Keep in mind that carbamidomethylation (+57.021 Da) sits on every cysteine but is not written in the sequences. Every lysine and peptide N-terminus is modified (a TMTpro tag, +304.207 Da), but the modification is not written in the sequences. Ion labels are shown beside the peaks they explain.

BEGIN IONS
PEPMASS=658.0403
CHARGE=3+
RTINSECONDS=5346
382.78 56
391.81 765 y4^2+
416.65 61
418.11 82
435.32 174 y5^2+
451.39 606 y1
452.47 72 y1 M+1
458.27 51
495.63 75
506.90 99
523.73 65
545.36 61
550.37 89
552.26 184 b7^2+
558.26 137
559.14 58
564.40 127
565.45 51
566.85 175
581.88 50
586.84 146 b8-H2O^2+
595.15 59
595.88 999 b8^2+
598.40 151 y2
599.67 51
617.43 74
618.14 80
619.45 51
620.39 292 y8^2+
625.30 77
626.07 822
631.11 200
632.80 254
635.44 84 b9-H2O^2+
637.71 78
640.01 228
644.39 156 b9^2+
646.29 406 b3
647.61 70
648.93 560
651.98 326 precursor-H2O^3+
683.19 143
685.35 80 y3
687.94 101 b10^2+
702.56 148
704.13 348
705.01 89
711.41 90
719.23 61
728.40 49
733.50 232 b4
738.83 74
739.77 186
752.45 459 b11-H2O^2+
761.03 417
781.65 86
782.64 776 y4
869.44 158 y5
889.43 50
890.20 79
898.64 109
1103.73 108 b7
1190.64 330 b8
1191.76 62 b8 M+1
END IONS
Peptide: ELVSPCLSPSFK
Estimated confidence: 0.99
Theoretical neutral mass: 1971.0996 Da
Error: -0.3 ppm
Bonds covered: 7 of 11
Source protein: Ectonucleoside triphosphate diphosphohydrolase 6 (ENTPD6, O75354)
Organism: Homo sapiens
Stretches of unproven order: E1-V3, P5-L7

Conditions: Source organism: Homo sapiens. Experimental condition: material: cultured cells; health: pancreatic ductal adenocarcinoma (KRAS mutant); extract: total peptides (global proteome); multiplexed conditions: SCH772984 1 uM vs vehicle (DMSO), 1 h and 24 h; fraction: 15. Proteolysis was carried out with trypsin. Mass spectrometer: Orbitrap Fusion Lumos. Fragmentation method: CID. Fragment masses are of low resolution, good to about 0.5 m/z.